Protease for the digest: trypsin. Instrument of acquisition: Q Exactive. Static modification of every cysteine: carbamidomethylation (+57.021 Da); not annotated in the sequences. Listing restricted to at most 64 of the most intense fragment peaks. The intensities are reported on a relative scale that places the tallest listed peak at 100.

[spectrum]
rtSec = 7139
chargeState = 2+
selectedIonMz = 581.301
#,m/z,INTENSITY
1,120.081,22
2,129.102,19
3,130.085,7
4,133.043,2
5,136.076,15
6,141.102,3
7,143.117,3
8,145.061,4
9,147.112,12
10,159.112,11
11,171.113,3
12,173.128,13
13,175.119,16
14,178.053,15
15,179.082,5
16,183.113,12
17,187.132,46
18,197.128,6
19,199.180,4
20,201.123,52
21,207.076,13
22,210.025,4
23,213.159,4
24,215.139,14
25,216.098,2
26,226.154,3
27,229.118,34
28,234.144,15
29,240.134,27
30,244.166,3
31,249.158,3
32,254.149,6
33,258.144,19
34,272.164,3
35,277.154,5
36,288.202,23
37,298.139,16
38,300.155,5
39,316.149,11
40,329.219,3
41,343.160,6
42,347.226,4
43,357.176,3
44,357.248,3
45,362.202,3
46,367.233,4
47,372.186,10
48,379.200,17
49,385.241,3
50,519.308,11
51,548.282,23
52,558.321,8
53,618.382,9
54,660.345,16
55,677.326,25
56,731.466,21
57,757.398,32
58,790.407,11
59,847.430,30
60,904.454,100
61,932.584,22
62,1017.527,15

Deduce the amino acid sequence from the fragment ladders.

Neutral mass 1160.587 Da (precursor m/z 581.301, 2+).

From a start of water plus a proton (19.018), the y ions read from the C-terminal end:
y1 175.119: +156.101 = R
y2 288.202: +113.083 = L/I
y4 548.282: +260.080 = tentatively E + M, order unknown
y5 677.326: +129.044 = E
y6 790.407: +113.081 = L/I
y7 847.430: +57.023 = G
y8 904.454: +57.024 = G
y9 1017.527: +113.073 = L/I
Step from the last y ion to MH+: 144.07 = tentatively G + S, order unknown

b series, read from the N-terminus, starting from a proton (1.007):
b(n) 145.061: +144.054 = tentatively G + S, order unknown
b(n) 258.144: +113.083 = L/I
b(n) 372.186: +114.042 = maybe N, or G + G

Together the steps give <144.054>LGGLE<260.080>LR, with each open stretch written as its mass. L stands for leucine or isoleucine, which have the same mass.

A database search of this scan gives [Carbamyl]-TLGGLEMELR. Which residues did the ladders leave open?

- [Carbamyl]-T: calculated 144.053, observed 144.054
- ME: calculated 260.083, observed 260.080
The whole peptide comes to 1160.586 Da, against 1160.587 measured.

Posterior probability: 0.85
Annotation:
- 904.454: y8+
- 847.430: y7+
- 240.134: b2-H2O+
- 677.326: y5+
- 548.282: y4+
- 288.202: y2+
- 258.144: b2+
- 175.119: y1+
- 1017.527: y9+
- 790.407: y6+
- 372.186: b4+
- 300.155: internal GLE
- 145.061: b1+
- 357.176: internal GGLE